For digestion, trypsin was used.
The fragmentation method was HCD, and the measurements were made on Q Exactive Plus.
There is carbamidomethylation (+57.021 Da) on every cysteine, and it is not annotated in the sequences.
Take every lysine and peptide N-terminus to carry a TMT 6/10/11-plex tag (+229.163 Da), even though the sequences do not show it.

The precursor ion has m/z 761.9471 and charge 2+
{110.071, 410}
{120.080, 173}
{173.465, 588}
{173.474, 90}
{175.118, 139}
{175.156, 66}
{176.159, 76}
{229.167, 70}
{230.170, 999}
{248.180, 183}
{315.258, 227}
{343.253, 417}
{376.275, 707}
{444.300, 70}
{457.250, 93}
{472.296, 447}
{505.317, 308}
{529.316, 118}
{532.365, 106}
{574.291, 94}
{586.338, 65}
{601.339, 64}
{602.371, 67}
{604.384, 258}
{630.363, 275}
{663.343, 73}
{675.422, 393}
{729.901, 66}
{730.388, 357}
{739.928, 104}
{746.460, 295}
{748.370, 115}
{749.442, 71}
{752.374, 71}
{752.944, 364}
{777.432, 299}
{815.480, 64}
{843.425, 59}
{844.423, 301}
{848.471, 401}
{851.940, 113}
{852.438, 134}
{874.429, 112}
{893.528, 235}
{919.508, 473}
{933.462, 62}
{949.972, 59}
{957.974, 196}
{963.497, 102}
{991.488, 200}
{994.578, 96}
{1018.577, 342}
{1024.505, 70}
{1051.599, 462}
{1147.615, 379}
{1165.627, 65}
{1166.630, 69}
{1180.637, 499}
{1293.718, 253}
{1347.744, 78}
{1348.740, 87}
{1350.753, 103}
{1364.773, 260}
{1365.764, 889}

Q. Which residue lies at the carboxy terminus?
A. K, that is, lysine.

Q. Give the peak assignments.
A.
y(1)	376.275
y(2)	505.317
y(3)	604.384
y(4)	675.422
y(5)	746.460
y(6)	893.528
y(7)	994.578
y(8)	1051.599
y(9)	1180.637
b(1)	343.253
b(2)	472.296
b(3)	529.316
b(4)	630.363
b(5)	777.432
b(6)	848.471
b(7)	919.508
b(8)	1018.577
b(9)	1147.615
a(1)	315.258
a(2)	444.300
a(4)	602.371
a(5)	749.442
p-H2O++	752.944
imm F	120.080
cleaved tag	230.170

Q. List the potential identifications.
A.
* LEGTFAAVEK | 99%

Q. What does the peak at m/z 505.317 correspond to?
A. m/z 505.317: y(2), the last 2 residues (EK), charge 1+.

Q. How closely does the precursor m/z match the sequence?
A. -0.8 ppm, based on a calculated m/z of 761.9477.

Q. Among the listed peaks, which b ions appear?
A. b1, b2, b3, b4, b5, b6, b7, b8 and b9.

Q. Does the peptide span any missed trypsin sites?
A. No missed sites.